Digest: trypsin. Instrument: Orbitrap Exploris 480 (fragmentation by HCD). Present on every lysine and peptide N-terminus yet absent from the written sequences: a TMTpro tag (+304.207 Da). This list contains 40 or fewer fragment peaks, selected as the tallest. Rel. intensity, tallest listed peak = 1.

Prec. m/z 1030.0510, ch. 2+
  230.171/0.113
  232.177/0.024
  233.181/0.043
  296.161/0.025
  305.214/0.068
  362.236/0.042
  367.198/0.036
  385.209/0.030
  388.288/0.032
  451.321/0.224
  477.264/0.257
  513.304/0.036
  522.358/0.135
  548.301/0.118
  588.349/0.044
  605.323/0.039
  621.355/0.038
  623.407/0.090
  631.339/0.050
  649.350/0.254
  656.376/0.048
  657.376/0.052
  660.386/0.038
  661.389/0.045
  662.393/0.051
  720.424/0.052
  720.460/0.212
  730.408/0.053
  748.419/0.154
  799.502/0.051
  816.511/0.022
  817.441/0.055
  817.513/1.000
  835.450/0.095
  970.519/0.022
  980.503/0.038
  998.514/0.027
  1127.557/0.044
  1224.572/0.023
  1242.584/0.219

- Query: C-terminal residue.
  Lysine, written K.

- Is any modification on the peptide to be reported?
  None.

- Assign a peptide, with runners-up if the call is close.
  GDATVSYEDPPTAK
Estimated probability: 99%
Other possibilities: none found

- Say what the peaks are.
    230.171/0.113 none
  232.177/0.024 none
  233.181/0.043 none
  296.161/0.025 int. PPT
  305.214/0.068 whole tag
  362.236/0.042 b1+
  367.198/0.036 int. PPTA
  385.209/0.030 none
  388.288/0.032 none
  451.321/0.224 y1+
  477.264/0.257 b2+
  513.304/0.036 none
  522.358/0.135 y2+
  548.301/0.118 b3+
  588.349/0.044 none
  605.323/0.039 none
  621.355/0.038 a4+
  623.407/0.090 y3+
  631.339/0.050 b4-H2O+
  649.350/0.254 b4+
  656.376/0.048 none
  657.376/0.052 none
  660.386/0.038 none
  661.389/0.045 none
  662.393/0.051 none
  720.424/0.052 a5+
  720.460/0.212 y4+
  730.408/0.053 b5-H2O+
  748.419/0.154 b5+
  799.502/0.051 y5-H2O+
  816.511/0.022 none
  817.441/0.055 b6-H2O+
  817.513/1.000 y5+
  835.450/0.095 b6+
  970.519/0.022 a7+
  980.503/0.038 b7-H2O+
  998.514/0.027 b7+
  1127.557/0.044 b8+
  1224.572/0.023 b9-H2O+
  1242.584/0.219 b9+

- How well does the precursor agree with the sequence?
  The expected m/z is 1030.0456, making the error +5.2 ppm.

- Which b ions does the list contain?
  b1, b2, b3, b4, b5, b6, b7, b8 and b9.